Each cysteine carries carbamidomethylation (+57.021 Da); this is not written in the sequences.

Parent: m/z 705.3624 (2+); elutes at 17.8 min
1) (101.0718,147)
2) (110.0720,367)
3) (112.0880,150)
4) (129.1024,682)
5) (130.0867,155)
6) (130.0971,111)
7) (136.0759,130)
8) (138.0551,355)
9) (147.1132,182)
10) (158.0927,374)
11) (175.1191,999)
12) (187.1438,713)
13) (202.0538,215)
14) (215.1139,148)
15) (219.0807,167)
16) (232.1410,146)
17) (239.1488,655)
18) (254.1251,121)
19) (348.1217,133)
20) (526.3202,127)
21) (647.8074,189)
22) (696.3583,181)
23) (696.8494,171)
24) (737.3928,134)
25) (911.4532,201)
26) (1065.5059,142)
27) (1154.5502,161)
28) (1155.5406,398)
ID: VRNESSFSASLGR (99%)
Formula: C58H96N20O21 | Theoretical neutral mass: 1408.7059 Da | Precursor mass error: +3.1 ppm | Source protein: Protein PRRC2B (PRRC2B, Q5JSZ5) | Neutral mass: 1408.710 Da | Stretches of unproven order: V1-R2, N3-E4, F7-S10
Matched peaks:
- y1, 175.12
- y2, 232.14
- y7, 737.39
- y9, 911.45
- y11, 1154.55
- b10, 1065.51
- y1-17, 158.09
- y2-17, 215.11
- b2-17, 239.15
- parent-18(2+), 696.36
- parent-17(2+), 696.85
- immonium R-17, 112.09

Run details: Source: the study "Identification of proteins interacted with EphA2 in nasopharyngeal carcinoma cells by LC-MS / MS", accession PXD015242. Organism of origin: Homo sapiens. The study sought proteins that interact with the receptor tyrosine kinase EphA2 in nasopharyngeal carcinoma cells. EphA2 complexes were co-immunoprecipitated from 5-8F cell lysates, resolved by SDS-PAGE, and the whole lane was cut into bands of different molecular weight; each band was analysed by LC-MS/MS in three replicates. Sample details: strain: 5-8F nasopharyngeal carcinoma cell line; material: cell lysate; health: nasopharyngeal carcinoma; extract: anti-EphA2 co-immunoprecipitate, SDS-PAGE in-gel tryptic digest. Digestion was done with trypsin. Fragmentation by HCD; spectra measured on Q Exactive.